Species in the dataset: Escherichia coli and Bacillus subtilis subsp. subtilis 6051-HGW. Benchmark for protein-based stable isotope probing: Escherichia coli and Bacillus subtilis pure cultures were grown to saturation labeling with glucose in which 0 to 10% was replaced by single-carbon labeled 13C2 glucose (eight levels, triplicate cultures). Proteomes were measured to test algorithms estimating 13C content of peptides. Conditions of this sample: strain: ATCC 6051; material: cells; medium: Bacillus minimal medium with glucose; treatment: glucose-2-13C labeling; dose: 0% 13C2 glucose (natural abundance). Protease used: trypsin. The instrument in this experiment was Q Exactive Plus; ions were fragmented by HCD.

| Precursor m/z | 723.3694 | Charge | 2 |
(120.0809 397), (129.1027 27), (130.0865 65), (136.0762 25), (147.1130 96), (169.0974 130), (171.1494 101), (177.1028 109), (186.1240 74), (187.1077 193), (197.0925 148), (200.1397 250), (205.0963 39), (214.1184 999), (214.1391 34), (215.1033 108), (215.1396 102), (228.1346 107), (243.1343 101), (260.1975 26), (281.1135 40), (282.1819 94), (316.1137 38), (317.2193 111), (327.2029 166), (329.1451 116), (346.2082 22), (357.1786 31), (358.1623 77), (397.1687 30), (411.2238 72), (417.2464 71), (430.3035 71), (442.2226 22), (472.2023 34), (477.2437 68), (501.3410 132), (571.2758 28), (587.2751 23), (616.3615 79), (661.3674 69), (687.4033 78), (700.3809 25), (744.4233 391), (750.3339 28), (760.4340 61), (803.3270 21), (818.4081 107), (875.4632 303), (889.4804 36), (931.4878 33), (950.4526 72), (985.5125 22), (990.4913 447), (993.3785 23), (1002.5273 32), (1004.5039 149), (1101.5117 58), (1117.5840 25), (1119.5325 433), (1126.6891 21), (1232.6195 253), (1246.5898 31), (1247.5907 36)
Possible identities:
  DVNLDEVMIAAQK - secure, 99%
Modified residues: none
Elemental formula: C61H104N16O22S
Calculated mass: 1444.7232 Da
Error: +0.7 ppm
Intensity explained: 17%
Backbone bonds with an ion: 9 of 12
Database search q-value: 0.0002
Protein: Flagellar hook-basal body complex protein FliE (fliE, P24502)
Residues: 67-79
Measured neutral mass: 1444.724 Da
Residues the ladder does not order: D1-V2, M8-I9, A11-Q12
Annotation:
- 187.11: a2
- 1004.50: y9
- 197.09: b2-H2O
- 329.15: b3
- 215.10: b2
- 147.11: y1
- 417.25: y4
- 661.37: y6
- 130.09: y1-NH3
- 760.43: y7
- 889.48: y8
- 129.10: y1-H2O
- 1117.58: y10
- 346.21: y3
- 442.22: b4